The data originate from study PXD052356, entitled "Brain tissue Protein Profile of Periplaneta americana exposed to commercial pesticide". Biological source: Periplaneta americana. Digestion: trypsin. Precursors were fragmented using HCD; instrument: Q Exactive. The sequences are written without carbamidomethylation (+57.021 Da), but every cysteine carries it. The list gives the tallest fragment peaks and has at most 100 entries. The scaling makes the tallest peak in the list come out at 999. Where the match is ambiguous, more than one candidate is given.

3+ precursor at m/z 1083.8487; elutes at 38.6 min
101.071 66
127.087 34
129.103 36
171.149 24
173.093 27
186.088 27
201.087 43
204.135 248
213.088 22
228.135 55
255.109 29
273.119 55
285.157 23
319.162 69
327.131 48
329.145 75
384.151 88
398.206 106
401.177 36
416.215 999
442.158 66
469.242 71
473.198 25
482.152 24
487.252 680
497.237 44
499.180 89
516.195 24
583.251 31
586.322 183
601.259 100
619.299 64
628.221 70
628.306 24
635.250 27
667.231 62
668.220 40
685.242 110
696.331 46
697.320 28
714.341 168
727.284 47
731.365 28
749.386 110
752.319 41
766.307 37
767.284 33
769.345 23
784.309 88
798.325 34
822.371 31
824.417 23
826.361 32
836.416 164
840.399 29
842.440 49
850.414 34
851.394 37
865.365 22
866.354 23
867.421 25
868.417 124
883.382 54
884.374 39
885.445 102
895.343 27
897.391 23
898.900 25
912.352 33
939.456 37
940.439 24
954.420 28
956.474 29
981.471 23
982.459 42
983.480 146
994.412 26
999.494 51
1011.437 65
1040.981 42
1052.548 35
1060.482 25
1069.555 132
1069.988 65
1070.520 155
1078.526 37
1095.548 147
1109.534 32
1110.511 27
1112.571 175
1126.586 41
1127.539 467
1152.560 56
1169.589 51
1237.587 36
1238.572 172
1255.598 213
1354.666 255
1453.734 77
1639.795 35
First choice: AEQSGQLK(+43.01)NLGPNDDGEVVQGSFSYVAPDGK [probable, 90%]
Mods: carbamylation on K8
Intensity explained: 80%
From protein: Uncharacterized protein (ANN_00970, A0ABQ8TUQ5)
Residues whose order the peaks leave open: A1-E2, S4-G5, P12-D15, G16-E17, G30-K31
Fragment ions: [(101.071, "imm Q"), (129.103, "y1-H2O"), (173.093, "a2"), (186.088, "internal GQ"), (201.087, "b2"), (204.135, "y2"), (213.088, "internal PD"), (228.135, "internal NL"), (255.109, "internal QSG-H2O"), (273.119, "internal QSG"), (285.157, "internal NLG"), (319.162, "y3"), (327.131, "internal PND"), (329.145, "b3"), (384.151, "internal GPND"), (398.206, "y4-H2O"), (401.177, "internal QSGQ"), (416.215, "y4"), (442.158, "internal PNDD"), (469.242, "y5-H2O"), (473.198, "b5"), (487.252, "y5"), (497.237, "internal FSYV"), (499.180, "internal PNDDG"), (583.251, "b6-H2O"), (586.322, "y6"), (601.259, "b6"), (619.299, "y12-H2O 2+"), (628.221, "internal PNDDGE"), (628.306, "y12 2+"), (696.331, "b7-H2O"), (697.320, "b7-NH3"), (714.341, "b7"), (731.365, "y7-H2O"), (749.386, "y7"), (836.416, "y8"), (868.417, "b8-NH3"), (885.445, "b8"), (898.900, "b17 2+"), (981.471, "b9-H2O"), (982.459, "b9-NH3"), (983.480, "y9"), (999.494, "b9"), (1040.981, "y20 2+"), (1060.482, "y21-H2O 2+"), (1070.520, "y10"), (1095.548, "b10-NH3"), (1109.534, "y11-H2O"), (1110.511, "y11-NH3"), (1112.571, "b10"), (1127.539, "y11"), (1152.560, "b11-NH3"), (1169.589, "b11"), (1237.587, "y12-H2O"), (1238.572, "y12-NH3"), (1255.598, "y12"), (1354.666, "y13"), (1453.734, "y14"), (1639.795, "y16")]